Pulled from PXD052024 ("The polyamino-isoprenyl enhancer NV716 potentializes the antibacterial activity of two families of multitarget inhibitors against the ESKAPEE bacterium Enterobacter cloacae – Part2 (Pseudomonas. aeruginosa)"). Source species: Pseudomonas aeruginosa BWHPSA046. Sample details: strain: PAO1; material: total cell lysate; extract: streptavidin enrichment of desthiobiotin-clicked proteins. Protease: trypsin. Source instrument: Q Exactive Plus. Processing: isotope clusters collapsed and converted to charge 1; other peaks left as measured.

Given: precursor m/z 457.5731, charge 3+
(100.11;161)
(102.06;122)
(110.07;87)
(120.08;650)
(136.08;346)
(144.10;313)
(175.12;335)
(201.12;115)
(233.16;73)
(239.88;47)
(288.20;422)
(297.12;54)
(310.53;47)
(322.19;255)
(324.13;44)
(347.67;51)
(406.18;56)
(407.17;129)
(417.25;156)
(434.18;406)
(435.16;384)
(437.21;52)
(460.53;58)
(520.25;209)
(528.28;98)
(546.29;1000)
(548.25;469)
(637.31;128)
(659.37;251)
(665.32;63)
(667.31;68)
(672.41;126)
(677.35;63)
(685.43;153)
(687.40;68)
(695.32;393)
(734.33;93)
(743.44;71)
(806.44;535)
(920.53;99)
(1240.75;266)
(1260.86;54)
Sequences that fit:
- QADHIFIEELR - very high, 99%
Mods: none
Elemental formula: C61H95N17O19
Calculated mass: 1369.6990 Da
Precursor error: -1.1 ppm
Bond coverage: 6 of 10
Protein: GMP synthase [glutamine-hydrolyzing] (guaA, Q9HXM6)
Protein positions: 426-436
Order taken from the database: Q1-I5
Labelled peaks:
546.29 → y4
120.08 → imm(F)
806.44 → y6
548.25 → b5-NH3
288.20 → y2
434.18 → b4-H2O
695.32 → b6-NH3
435.16 → b4-NH3
175.12 → y1
659.37 → y5
417.25 → y3
102.06 → imm(E)
528.28 → y4-H2O
110.07 → imm(H)
297.12 → b3-H2O
437.21 → internal-ADHI
347.67 → b6-H2O++
324.13 → internal-ADH